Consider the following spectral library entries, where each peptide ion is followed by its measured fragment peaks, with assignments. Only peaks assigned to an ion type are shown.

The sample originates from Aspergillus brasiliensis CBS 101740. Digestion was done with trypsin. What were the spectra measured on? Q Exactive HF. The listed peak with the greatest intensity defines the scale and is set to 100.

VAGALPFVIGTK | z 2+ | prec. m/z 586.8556
761.453 100 (y(7))
143.118 61 (a(2))
228.134 43 (b(3))
171.112 41 (b(2))
344.196 36 (int. PFV)
1002.595 33 (y(10))
86.097 27 (Imm-L/I)
418.266 25 (y(4))
874.540 21 (y(8))
200.102 21 (int. AGA)
299.172 20 (b(4))
313.187 20 (int. AGAL)
245.129 18 (int. PF)
305.182 18 (y(3))
271.176 16 (a(4))
517.333 15 (y(5))
381.231 14 (y(7)^2+)
1073.634 12 (y(11))
457.282 11 (int. LPFV)
129.102 9 (y(1)-18)
242.149 7 (int. GAL)
664.401 7 (y(6))
743.448 7 (y(7)-18)
84.081 6 (Imm-K-17)
514.304 6 (int. PFVIG)
217.133 5 (int. PF-28)
130.087 4 (y(1)-17)
120.081 4 (Imm-F)
Assignment confidence: high